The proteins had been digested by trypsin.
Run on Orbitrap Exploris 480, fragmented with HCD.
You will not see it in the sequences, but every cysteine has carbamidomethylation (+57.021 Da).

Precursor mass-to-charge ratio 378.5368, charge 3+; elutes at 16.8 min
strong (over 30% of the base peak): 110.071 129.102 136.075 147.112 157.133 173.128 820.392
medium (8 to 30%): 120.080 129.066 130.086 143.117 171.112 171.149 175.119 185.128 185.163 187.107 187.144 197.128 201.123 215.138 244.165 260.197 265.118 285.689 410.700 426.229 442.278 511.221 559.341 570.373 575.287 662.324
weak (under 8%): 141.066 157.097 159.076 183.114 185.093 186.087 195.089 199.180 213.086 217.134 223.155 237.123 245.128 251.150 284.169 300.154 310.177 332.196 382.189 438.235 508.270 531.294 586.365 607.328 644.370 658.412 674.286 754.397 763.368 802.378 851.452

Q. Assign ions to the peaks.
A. {"147.112": "y1", "310.177": "y2", "438.235": "y4", "575.287": "y5", "662.324": "y6", "763.368": "y7", "382.189": "y7++", "820.392": "y8", "410.700": "y8++", "201.123": "b2", "129.102": "y1-H2O", "130.086": "y1-NH3", "802.378": "y8-H2O", "183.114": "b2-H2O", "173.128": "a2", "110.071": "immonium H", "136.075": "immonium Y"}

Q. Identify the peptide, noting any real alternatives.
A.
1. ISIGTSHGAYK, firm, 99%

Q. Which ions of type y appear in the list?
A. y1, y2, y4, y5, y6, y7 and y8.